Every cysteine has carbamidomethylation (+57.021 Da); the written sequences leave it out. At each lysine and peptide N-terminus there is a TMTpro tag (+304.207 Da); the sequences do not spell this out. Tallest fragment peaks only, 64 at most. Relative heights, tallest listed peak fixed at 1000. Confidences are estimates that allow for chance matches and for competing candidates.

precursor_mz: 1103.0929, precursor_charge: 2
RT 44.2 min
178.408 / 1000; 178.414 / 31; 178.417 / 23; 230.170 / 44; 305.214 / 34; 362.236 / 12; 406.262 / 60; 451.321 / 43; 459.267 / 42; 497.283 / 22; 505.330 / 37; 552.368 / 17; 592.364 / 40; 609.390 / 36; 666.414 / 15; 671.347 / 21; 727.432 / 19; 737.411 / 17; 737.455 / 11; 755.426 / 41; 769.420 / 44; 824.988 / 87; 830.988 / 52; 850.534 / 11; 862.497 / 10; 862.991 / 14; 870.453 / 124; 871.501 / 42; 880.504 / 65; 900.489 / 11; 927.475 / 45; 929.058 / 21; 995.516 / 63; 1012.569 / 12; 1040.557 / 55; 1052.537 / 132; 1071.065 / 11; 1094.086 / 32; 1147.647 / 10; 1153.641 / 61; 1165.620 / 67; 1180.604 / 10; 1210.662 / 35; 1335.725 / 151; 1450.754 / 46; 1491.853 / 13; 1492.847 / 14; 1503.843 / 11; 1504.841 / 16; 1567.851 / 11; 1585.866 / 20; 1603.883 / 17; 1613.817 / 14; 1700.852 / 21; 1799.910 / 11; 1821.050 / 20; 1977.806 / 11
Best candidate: TVSYN(deam)GILGPECGTK
ID confidence: 0.99
Close rivals: none
Modified residues: deamidation on N5
Elemental formula: C84[13C]14H159N19[15N]4O31S
Monoisotopic mass: 2204.1644 Da
From protein: Protein-glutamine gamma-glutamyltransferase 2 (TGM2, P21980)
Location: 513-527
Protein's organism: Homo sapiens
Peak labels: 451.321 (y1), 552.368 (y2), 609.390 (y3), 769.420 (y4), 995.516 (y6), 1052.537 (y7), 1165.620 (y8), 1335.725 (y10), 1450.754 (y11), 1613.817 (y12), 1700.852 (y13), 1799.910 (y14), 406.262 (b1), 505.330 (b2), 592.364 (b3), 755.426 (b4), 870.453 (b5), 927.475 (b6), 1040.557 (b7), 1153.641 (b8), 1210.662 (b9), 737.411 (b4-H2O), 727.432 (a4), 1012.569 (a7), 1094.086 (p-H2O²⁺), 305.214 (intact tag)

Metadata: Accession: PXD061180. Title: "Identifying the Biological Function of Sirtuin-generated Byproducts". The biological material was derived from Homo sapiens. Recorded for this sample: strain: HCT116; material: cell lysate; extract: soluble fraction after 48-58 °C heat gradient; multiplexed treatments: water control, O-acetyl-ADP-ribose, ADP-ribose, nicotinamide, NAD, AMP (1 mM each). Proteolysis: trypsin. How were the spectra acquired? On Orbitrap Fusion Lumos, using HCD.